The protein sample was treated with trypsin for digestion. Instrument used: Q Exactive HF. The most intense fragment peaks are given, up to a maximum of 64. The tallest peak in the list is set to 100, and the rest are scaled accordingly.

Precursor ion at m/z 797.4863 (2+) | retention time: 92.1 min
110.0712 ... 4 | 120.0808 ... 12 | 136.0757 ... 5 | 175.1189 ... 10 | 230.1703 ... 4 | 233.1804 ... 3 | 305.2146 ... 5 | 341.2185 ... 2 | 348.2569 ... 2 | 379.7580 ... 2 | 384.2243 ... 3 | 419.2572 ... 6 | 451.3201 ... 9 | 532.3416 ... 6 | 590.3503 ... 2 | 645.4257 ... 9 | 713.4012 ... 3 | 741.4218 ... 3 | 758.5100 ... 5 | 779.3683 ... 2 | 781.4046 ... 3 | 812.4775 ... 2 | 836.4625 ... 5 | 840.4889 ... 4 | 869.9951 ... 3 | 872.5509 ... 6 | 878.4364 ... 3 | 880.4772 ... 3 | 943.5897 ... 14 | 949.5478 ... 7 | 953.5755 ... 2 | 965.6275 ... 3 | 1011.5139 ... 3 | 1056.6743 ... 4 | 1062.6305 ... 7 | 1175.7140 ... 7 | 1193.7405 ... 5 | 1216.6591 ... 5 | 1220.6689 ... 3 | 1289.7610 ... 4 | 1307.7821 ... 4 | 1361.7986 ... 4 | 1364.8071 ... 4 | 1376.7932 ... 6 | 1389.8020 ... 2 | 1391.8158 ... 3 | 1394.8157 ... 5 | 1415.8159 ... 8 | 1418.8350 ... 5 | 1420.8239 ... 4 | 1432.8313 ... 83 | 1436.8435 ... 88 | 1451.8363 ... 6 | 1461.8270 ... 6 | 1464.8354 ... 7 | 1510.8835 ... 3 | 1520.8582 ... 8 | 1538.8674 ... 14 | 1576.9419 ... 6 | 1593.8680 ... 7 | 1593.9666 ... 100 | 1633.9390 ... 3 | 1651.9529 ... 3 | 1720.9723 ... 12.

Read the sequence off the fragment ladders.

Given a precursor m/z of 797.4863 and a charge of 2+, the neutral mass equals 1592.958 Da.

y series, C-terminal residue first, counted from water plus a proton (19.018):
y1 175.1189: +156.1011 = R
y(n) 836.4625: +661.3436 = unidentified residues
y(n) 949.5478: +113.0853 = L/I
y(n) 1062.6305: +113.0827 = L/I
y(n) 1175.7140: +113.0835 = L/I
Taking the last y ion from MH+ leaves 418.25 = N with the terminal +304.21

b ladder, read from the N-terminal end, beginning with a proton (1.007):
b1 419.2572: +418.2499 = N with the terminal +304.21
b2 532.3416: +113.0844 = L/I
b3 645.4257: +113.0841 = L/I
b4 758.5100: +113.0843 = L/I
b5 872.5509: +114.0409 = N
b6 943.5897: +71.0388 = A
b7 1056.6743: +113.0846 = L/I

Joining the ladders at b 1056.6743 and y 175.1189: 363.18 = unidentified residues

Combined: (tmtpro)-NLLLNAL(363.18 Da)R. These steps give only the mass of each gap. I and L are not distinguished.

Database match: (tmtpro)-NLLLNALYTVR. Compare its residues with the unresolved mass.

YTV weighs 363.179, for the gap of 363.18.
Its calculated mass is 1592.957 Da, and the precursor gives 1592.958.

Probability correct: 99%
Assigned peaks: 175.1189 [y1]; 836.4625 [y7]; 949.5478 [y8]; 1062.6305 [y9]; 1175.7140 [y10]; 419.2572 [b1]; 532.3416 [b2]; 645.4257 [b3]; 758.5100 [b4]; 872.5509 [b5]; 943.5897 [b6]; 1056.6743 [b7]; 1593.9666 [precursor]; 136.0757 [imm. Y]; 305.2146 [intact tag]